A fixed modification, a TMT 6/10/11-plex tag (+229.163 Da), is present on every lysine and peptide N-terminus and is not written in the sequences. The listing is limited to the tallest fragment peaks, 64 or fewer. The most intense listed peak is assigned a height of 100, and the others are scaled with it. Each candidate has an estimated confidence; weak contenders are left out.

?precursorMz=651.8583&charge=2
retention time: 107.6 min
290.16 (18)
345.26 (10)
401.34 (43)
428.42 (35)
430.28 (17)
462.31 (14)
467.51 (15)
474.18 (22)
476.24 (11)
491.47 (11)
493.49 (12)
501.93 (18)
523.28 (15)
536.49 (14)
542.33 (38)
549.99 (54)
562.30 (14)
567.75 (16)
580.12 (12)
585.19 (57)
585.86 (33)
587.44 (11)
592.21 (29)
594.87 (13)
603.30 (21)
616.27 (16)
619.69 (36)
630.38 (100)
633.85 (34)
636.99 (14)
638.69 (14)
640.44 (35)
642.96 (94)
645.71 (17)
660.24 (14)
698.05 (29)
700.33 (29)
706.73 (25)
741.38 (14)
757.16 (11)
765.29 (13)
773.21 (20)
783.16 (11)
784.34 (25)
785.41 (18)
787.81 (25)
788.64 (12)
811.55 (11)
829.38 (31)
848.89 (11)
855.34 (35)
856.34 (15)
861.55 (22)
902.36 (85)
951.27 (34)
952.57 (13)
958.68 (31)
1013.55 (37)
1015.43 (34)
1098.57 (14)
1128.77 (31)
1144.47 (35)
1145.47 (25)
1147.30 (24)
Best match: DEEGLEIIR
Conf.: 99%
Could also be: none in contention
Modifications: only the fixed ones; Calculated mass: 1301.7030 Da; Precursor error: -0.7 ppm; Share of listed intensity explained: 32%; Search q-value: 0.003; Neutral mass: 1301.702 Da
Annotated peaks:
y3 401.34
y6 700.33
y7 829.38
y8 958.68
b1 345.26
b2 474.18
b3 603.30
b4 660.24
b5 773.21
b6 902.36
b7 1015.43
b8 1128.77
b3-H2O 585.19
parent-H2O++ 642.96

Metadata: Protein cleavage by trypsin. Fragmentation was carried out by CID, with Orbitrap Fusion Lumos as the instrument. Fragment m/z values are accurate only to about 0.5.